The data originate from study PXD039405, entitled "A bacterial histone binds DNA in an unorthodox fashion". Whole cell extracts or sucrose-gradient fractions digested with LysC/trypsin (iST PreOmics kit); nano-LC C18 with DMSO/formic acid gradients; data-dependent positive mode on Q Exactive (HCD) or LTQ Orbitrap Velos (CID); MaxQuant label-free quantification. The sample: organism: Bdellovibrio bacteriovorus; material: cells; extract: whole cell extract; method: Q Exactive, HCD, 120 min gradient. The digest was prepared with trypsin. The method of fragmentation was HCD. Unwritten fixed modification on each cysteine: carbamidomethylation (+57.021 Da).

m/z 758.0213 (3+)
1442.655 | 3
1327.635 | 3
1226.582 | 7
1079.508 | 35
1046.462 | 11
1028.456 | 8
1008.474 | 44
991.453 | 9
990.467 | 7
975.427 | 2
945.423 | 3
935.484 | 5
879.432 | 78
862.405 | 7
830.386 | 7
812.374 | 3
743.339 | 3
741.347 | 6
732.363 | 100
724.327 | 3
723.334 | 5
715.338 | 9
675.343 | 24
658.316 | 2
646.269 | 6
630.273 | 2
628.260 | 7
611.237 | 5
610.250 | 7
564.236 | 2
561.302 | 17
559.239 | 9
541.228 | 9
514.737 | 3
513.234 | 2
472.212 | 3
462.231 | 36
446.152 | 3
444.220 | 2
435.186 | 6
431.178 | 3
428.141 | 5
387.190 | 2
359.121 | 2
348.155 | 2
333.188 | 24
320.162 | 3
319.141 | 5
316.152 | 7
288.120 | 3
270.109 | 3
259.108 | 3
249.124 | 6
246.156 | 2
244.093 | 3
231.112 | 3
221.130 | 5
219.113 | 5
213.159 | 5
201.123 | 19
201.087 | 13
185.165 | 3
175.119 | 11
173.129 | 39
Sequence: SLDDQSLADTFAEFGNVESAR
Confidence in the match: high, 90%
Modified residues: none
Chemical formula: C96H146N26O38
Monoisotopic mass: 2271.0291 Da
Mass error: +5.7 ppm
Matched intensity: 91%
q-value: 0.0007
Taxon: Bdellovibrio bacteriovorus
Neutral mass: 2271.042 Da
Termini: one end was not made by the enzyme
Residues whose order the peaks leave open: S1-L2, L7-A8
Assignments:
1442.655 | 3 (y13)
1327.635 | 3 (y12)
1226.582 | 7 (y11)
1079.508 | 35 (y10)
1046.462 | 11 (b10)
1028.456 | 8 (b10-H2O)
1008.474 | 44 (y9)
991.453 | 9 (y9-NH3)
990.467 | 7 (y9-H2O)
975.427 | 2 (?)
945.423 | 3 (b9)
935.484 | 5 (?)
879.432 | 78 (y8)
862.405 | 7 (y8-NH3)
830.386 | 7 (b8)
812.374 | 3 (b8-H2O)
743.339 | 3 (?)
741.347 | 6 (b7-H2O)
732.363 | 100 (y7)
724.327 | 3 (?)
723.334 | 5 (?)
715.338 | 9 (y7-NH3)
675.343 | 24 (y6)
658.316 | 2 (y6-NH3)
646.269 | 6 (b6)
630.273 | 2 (?)
628.260 | 7 (b6-H2O)
611.237 | 5 (?)
610.250 | 7 (?)
564.236 | 2 (?)
561.302 | 17 (y5)
559.239 | 9 (b5)
541.228 | 9 (b5-H2O)
514.737 | 3 (?)
513.234 | 2 (?)
472.212 | 3 (?)
462.231 | 36 (y4)
446.152 | 3 (internal-DDQS)
444.220 | 2 (y4-H2O)
435.186 | 6 (internal-ADTF)
431.178 | 3 (b4)
428.141 | 5 (?)
387.190 | 2 (internal-SLAD)
359.121 | 2 (internal-DDQ)
348.155 | 2 (internal-FAE)
333.188 | 24 (y3)
320.162 | 3 (internal-TFA)
319.141 | 5 (internal-FGN)
316.152 | 7 (b3)
288.120 | 3 (internal-ADT)
270.109 | 3 (internal-ADT-H2O)
259.108 | 3 (?)
249.124 | 6 (internal-TF)
246.156 | 2 (y2)
244.093 | 3 (internal-DQ)
231.112 | 3 (internal-TF-H2O)
221.130 | 5 (internal-TF-CO)
219.113 | 5 (internal-FA)
213.159 | 5 (?)
201.123 | 19 (b2)
201.087 | 13 (internal-AE)
185.165 | 3 (?)
175.119 | 11 (y1)
173.129 | 39 (a2)